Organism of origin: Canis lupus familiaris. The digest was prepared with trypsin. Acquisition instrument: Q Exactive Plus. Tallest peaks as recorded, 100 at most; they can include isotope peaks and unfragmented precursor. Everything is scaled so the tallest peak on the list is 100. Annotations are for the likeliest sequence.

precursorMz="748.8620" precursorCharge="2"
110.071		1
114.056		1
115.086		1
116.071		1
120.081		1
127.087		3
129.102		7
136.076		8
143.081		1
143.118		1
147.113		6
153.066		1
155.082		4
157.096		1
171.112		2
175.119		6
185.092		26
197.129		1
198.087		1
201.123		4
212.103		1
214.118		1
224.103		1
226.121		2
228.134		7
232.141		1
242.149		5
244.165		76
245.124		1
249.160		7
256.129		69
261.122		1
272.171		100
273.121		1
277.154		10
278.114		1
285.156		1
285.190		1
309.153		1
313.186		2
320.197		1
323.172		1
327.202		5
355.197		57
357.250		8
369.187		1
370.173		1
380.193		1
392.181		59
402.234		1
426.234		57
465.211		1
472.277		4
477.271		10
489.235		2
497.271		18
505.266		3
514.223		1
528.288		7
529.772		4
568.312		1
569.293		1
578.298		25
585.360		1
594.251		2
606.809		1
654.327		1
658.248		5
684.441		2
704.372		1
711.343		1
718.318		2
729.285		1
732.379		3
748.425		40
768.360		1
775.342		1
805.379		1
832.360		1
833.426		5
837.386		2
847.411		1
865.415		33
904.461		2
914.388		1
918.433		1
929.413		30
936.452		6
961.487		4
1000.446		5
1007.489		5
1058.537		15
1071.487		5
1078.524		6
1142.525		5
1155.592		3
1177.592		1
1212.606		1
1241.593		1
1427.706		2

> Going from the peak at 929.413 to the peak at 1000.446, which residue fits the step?
Gap 71.033: alanine (A), residue mass 71.037.

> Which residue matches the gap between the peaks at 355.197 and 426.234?
Measured gap 71.037 versus residue mass 71.037: a match to alanine (A).

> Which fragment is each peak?
y1 = 175.119, y2 = 272.171, y6 = 718.318, y7 = 775.342, y8 = 832.360, y9 = 929.413, y9++ = 465.211, y10 = 1000.446, y11 = 1071.487, y12 = 1142.525, y13 = 1241.593, b1 = 114.056, b2 = 185.092, b3 = 256.129, b4 = 355.197, b5 = 426.234, b6 = 497.271, b7 = 568.312, y3-H2O = 369.187, y3-NH3 = 370.173, y7-CH4SO = 711.343, y8-CH4SO = 768.360, y9-CH4SO = 865.415, y10-CH4SO = 936.452, y11-CH4SO = 1007.489, y12-CH4SO = 1078.524, y13-CH4SO = 1177.592, b9-H2O = 704.372, a2 = 157.096, a3 = 228.134, a4 = 327.202, internal-AA-CO = 115.086, internal-PG-CO = 127.087, internal-AA = 143.081, internal-AV-CO = 143.118, internal-PG = 155.082, internal-AV = 171.112, internal-PGG = 212.103, internal-AAA = 214.118, internal-AAV = 242.149, internal-PGGP = 309.153, internal-AAVA = 313.186

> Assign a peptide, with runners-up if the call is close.
#1 [Acetyl]-AAAVAAAPGGPSM[Oxidation]DPR, probability 99%

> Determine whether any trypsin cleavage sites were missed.
It has none.